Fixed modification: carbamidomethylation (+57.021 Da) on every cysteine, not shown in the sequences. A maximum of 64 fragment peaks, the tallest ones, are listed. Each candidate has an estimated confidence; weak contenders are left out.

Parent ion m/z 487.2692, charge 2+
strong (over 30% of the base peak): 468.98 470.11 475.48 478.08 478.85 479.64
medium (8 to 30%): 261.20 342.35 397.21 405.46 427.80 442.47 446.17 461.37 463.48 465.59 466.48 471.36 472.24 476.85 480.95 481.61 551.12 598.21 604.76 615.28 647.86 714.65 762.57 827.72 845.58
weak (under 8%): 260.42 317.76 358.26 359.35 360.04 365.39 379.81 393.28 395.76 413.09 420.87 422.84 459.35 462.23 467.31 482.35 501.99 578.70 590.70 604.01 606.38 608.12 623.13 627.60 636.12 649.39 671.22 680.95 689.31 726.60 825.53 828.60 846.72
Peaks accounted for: [(260.42, "y2 +LK"), (845.58, "y8"), (714.65, "b7"), (342.35, "b3-NH3 or y3-NH3"), (615.28, "b6 or y6"), (478.08, "precursor-H2O²⁺"), (846.72, "y8+i")]
Rank 1: KDDNAAVLK
Match confidence: 95%
Chemical formula: C41H72N12O15; Calculated mass: 972.5240 Da; Error: -0.2 ppm; Backbone bonds with an ion: 2 of 8

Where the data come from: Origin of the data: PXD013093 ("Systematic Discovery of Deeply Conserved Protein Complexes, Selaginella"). Origin (species): Selaginella moellendorffii. Sample details: run type: fraction series; material: green tissue; extract: native protein extract, size exclusion chromatography; fraction: SEC fraction 30. Cleaved with trypsin. The mass spectrometer used for acquisition was Orbitrap Fusion Lumos. The fragment scans are low resolution (about ±0.5 m/z).